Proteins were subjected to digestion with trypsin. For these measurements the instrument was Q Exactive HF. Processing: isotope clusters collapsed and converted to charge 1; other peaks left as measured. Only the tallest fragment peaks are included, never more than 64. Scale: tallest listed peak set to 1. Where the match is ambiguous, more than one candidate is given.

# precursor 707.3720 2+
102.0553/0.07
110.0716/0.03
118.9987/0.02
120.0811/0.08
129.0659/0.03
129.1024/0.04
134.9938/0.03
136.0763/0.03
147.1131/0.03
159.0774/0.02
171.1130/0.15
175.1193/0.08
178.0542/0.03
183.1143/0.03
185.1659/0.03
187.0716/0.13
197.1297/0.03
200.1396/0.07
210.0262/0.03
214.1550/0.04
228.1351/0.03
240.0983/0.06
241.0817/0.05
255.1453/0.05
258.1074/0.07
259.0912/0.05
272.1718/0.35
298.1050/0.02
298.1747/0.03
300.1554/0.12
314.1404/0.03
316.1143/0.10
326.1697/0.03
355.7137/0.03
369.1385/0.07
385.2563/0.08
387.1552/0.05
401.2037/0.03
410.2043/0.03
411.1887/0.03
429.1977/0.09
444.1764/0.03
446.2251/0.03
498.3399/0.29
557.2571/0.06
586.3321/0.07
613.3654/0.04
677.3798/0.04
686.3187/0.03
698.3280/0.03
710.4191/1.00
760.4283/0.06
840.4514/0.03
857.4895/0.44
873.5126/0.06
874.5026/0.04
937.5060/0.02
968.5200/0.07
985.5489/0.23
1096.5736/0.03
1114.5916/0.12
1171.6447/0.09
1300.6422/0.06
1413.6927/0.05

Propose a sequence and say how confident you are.
LGEEQFPDLIPR
ID confidence: 0.99

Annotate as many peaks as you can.
710.4191 (y6); 857.4895 (y7); 272.1718 (y2); 498.3399 (y4); 985.5489 (y8); 171.1130 (b2); 187.0716 (GE internal); 300.1554 (b3); 1114.5916 (y9); 316.1143 (GEE internal); 429.1977 (b4); 175.1193 (y1); 120.0811 (F immonium); 385.2563 (y3); 968.5200 (y8-NH3); 102.0553 (E immonium); 258.1074 (EQ internal); 240.0983 (EQ-H2O internal); 557.2571 (b5); 259.0912 (EE internal); 255.1453 (y2-NH3); 241.0817 (EE-H2O internal); 613.3654 (y5); 444.1764 (GEEQ internal); 401.2037 (a4); 326.1697 (PDL internal); 355.7137 (y6²⁺); 1096.5736 (y9-H2O); 411.1887 (b4-H2O); 686.3187 (b6-H2O); 298.1050 (GEE-H2O internal); 159.0774 (GE-CO internal)

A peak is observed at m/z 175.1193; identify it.
m/z 175.1193 is y1: the last residue (R), charge 1+.

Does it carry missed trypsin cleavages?
Missed cleavages: none.

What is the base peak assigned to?
Ion y6 is the peak at m/z 710.4191: the last 6 residues (PDLIPR), charge 1+.

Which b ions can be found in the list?
b2, b3, b4 and b5.